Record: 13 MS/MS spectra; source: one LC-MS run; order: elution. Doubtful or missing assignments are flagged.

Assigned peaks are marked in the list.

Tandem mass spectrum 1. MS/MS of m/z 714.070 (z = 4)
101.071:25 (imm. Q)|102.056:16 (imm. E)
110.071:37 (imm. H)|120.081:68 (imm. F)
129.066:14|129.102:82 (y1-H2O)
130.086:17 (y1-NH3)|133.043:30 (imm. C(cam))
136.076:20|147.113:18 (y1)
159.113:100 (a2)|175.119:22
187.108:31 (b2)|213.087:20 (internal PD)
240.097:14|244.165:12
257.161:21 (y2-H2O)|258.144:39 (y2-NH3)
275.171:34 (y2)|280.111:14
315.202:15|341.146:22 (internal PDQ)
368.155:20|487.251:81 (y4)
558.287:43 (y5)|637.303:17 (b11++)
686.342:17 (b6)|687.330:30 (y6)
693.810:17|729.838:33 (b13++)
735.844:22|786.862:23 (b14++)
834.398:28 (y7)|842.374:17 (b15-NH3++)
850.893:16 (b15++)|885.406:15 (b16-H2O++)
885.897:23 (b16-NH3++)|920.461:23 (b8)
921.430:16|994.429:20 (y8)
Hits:
1. SVEDVRPHHTDANNQSAC[+57.0215]FEAPDQK picked at isotope +1 - moderate
2. SVEDVRPHHTDANNQ[+0.9840]SAC[+57.0215]FEAPDQK - very weak
Neutral mass: 2852.251 Da (M+1 peak)

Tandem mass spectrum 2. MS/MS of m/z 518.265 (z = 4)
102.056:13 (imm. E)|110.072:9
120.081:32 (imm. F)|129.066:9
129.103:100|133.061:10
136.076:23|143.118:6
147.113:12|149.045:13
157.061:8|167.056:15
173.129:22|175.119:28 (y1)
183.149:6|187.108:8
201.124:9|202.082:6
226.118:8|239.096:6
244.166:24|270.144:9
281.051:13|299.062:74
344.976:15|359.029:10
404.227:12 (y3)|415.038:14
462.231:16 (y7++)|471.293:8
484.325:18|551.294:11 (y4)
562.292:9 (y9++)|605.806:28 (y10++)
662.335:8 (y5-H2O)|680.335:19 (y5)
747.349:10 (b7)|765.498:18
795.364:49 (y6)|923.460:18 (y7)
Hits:
1. VKEESSSISSLKDEFTQR - very strong
Monoisotopic mass: 2069.0277 Da | Neutral mass: 2069.031 Da

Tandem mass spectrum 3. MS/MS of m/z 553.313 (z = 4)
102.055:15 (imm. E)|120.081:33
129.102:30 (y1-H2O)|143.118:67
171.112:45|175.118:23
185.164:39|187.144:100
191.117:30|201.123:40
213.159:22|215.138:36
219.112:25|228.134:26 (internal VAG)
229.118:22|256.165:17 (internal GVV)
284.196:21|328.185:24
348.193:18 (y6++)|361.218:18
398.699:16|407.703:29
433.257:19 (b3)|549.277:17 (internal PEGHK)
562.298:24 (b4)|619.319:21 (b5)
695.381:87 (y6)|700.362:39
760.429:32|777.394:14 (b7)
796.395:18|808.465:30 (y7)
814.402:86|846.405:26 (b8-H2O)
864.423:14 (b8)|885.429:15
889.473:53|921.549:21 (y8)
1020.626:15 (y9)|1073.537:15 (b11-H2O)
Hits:
1. RYLEGTGSVAGVVLLPEGHKK - strong
Monoisotopic mass: 2209.2219 Da | Neutral mass: 2209.223 Da

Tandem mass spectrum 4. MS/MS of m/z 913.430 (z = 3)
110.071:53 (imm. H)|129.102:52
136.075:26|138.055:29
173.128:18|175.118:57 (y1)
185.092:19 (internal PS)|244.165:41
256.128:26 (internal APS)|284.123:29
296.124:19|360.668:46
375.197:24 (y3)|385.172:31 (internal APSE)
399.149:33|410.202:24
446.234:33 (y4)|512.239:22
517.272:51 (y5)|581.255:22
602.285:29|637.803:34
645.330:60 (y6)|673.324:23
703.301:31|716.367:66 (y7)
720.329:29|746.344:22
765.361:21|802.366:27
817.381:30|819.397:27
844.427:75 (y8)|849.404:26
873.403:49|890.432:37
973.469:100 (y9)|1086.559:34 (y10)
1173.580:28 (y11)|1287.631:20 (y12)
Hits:
1. [+42.0106]-M[+15.9949]AEIGEHVAPSEAANSLEQAQAAAER - strong
Monoisotopic mass: 2737.2613 Da | Neutral mass: 2737.268 Da

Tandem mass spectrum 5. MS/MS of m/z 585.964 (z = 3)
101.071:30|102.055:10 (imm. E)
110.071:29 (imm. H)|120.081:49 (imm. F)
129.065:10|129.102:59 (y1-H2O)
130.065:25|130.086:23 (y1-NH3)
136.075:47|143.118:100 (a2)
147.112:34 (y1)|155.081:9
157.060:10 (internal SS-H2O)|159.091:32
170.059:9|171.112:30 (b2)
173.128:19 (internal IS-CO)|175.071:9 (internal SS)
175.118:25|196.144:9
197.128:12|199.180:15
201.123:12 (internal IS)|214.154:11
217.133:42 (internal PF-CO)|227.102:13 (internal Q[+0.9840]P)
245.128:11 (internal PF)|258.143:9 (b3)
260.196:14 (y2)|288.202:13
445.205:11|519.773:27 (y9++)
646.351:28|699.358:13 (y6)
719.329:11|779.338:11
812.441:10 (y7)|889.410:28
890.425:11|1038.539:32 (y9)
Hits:
1. GISSQ[+0.9840]PFPELHC[+57.0215]AALK - moderate
2. GISSQPFPELHC[+57.0215]AALK picked at isotope +1 - very weak
The extra dalton could be deamidation or an isotope peak.
Neutral mass: 1754.870 Da

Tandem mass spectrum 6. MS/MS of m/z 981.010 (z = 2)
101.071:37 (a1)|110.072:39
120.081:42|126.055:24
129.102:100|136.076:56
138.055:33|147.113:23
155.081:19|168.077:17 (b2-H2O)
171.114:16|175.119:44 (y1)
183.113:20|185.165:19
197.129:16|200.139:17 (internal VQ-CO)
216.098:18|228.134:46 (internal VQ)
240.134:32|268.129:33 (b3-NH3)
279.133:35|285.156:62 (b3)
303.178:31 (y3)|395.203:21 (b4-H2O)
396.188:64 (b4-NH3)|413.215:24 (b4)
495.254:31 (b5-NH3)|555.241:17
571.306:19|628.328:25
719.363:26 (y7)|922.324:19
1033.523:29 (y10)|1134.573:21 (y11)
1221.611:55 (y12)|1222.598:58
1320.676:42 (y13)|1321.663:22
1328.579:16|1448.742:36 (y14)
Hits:
1. QGVQVQVSTSNISSLEGAR picked at isotope +1 - strong
Monoisotopic mass: 1959.0021 Da | Neutral mass: 1960.005 Da (M+1 peak)

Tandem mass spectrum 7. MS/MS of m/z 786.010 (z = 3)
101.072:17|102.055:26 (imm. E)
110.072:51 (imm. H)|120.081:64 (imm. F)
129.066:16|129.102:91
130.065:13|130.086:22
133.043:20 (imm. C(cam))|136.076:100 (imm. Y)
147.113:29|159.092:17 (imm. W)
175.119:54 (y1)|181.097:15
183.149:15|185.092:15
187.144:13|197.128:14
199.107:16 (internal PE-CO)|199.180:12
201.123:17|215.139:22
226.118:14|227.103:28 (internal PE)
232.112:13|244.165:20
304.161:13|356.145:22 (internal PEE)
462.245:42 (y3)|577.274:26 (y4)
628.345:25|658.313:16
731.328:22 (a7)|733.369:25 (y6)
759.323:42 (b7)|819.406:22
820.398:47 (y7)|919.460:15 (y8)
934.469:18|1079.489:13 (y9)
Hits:
1. FGSHC[+57.0215]GIPEEYC[+57.0215]VSGVN[+0.9840]TWR - strong
Monoisotopic mass: 2355.0049 Da | Neutral mass: 2355.008 Da

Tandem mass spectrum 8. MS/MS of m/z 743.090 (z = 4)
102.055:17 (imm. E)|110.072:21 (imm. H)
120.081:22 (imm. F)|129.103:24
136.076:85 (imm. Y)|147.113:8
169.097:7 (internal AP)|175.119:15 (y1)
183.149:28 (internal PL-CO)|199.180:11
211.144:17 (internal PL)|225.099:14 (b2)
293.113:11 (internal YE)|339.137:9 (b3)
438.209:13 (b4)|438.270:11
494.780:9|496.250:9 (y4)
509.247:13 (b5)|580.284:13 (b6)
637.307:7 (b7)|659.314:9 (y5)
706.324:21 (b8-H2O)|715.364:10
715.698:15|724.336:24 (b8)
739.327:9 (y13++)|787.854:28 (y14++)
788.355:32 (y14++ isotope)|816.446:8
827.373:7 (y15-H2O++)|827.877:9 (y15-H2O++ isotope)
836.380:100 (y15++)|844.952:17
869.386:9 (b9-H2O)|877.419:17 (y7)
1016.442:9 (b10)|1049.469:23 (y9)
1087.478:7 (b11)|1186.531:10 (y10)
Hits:
1. SHNVAAGSYEAPLPPGSFHGDFAYGTYR picked at isotope +1 - strong
Monoisotopic mass: 2967.3576 Da | Neutral mass: 2968.331 Da (M+1 peak)

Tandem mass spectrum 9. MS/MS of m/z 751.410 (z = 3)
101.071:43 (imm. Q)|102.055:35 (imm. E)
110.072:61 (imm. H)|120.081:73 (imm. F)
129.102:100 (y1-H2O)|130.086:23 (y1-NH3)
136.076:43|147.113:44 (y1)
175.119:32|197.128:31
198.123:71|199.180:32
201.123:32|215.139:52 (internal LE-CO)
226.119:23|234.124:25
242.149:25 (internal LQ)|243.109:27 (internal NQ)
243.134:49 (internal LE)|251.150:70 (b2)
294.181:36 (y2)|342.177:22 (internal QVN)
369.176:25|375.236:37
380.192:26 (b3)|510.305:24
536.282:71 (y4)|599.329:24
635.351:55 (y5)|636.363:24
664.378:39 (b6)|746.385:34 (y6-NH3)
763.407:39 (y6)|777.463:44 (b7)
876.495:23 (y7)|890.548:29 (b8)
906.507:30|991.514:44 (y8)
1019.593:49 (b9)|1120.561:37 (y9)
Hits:
1. LHEKGVLLEIEDLQVNQFK - strong
Monoisotopic mass: 2251.2212 Da | Neutral mass: 2251.208 Da

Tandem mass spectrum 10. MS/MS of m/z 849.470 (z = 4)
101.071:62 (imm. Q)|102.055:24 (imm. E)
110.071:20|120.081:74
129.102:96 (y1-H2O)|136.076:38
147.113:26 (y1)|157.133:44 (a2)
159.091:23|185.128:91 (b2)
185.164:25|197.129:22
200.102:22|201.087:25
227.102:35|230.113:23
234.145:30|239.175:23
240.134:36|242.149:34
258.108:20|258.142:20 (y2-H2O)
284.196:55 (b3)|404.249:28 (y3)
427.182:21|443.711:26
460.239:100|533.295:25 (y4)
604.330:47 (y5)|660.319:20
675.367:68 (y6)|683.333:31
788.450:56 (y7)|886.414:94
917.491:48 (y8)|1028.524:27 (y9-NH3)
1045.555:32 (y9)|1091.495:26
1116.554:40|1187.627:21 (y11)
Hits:
1. IAVLQKTELENKLQQQLTQAAQELAAEKEK picked at isotope +1 - moderate
Neutral mass: 3393.851 Da (M+1 peak)

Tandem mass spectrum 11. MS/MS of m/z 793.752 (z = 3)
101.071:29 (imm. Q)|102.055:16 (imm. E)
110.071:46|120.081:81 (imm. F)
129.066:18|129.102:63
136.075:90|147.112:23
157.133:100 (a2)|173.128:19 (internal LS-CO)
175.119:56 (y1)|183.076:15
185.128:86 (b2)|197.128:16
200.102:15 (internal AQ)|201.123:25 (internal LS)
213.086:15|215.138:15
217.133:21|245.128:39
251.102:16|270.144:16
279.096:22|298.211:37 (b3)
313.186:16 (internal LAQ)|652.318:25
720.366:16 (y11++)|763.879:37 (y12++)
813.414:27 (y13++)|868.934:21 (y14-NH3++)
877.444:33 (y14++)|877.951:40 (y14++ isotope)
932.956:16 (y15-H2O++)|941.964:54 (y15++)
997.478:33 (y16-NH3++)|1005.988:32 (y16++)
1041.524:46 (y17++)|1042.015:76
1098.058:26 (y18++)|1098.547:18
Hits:
1. ALLAQEQVSFFEEERNILSR - strong
Monoisotopic mass: 2378.2230 Da | Neutral mass: 2378.234 Da

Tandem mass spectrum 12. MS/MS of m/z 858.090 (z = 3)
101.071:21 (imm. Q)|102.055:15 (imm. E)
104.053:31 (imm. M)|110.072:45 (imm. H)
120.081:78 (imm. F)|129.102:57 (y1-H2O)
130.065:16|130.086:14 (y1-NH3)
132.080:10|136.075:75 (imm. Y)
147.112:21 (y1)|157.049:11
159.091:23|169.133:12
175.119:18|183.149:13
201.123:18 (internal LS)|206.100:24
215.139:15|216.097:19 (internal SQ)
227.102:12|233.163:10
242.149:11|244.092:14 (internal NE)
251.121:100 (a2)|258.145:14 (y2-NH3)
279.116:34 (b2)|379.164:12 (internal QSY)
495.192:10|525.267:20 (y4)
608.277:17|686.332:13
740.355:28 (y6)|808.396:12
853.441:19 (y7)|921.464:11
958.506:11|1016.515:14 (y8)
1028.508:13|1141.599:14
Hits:
1. MFLGDNAHLSIINEYLSQSYQK picked at isotope +1 - strong
Monoisotopic mass: 2570.2475 Da | Neutral mass: 2571.248 Da (M+1 peak)

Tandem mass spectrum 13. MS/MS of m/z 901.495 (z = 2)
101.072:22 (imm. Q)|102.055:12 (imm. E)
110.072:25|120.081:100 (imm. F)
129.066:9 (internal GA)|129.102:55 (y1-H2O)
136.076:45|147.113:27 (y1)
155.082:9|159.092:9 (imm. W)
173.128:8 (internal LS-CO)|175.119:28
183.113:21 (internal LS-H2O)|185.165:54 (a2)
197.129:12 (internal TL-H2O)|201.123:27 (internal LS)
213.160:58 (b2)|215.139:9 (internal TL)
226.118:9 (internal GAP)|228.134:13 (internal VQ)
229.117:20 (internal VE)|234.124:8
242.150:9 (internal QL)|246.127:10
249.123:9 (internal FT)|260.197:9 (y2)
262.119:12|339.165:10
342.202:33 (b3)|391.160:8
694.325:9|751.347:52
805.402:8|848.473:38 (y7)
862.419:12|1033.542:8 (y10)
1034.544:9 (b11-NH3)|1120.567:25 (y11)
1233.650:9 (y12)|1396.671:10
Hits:
1. LVEVQLSGGAPWGFTLK - very strong
Monoisotopic mass: 1800.9774 Da | Neutral mass: 1800.975 Da

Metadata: The sample derives from Homo sapiens. Breast tumor biopsy proteomes were interpreted against reference proteome profiles of primary mammary fibroblasts (quiescent, TGFβ- or IL-1β-treated) and of a breast carcinoma cell line. This dataset holds the reference profile of untreated ZR-75-1 breast cancer cells, cytoplasmic fraction, analysed by label-free shotgun proteomics. Experimental condition: strain: ZR-75-1; material: cultured breast cancer cells; health: breast carcinoma cell line; method: label-free LC-MS/MS, Q Exactive. The digesting enzyme was trypsin. MS2 fragmentation method: HCD.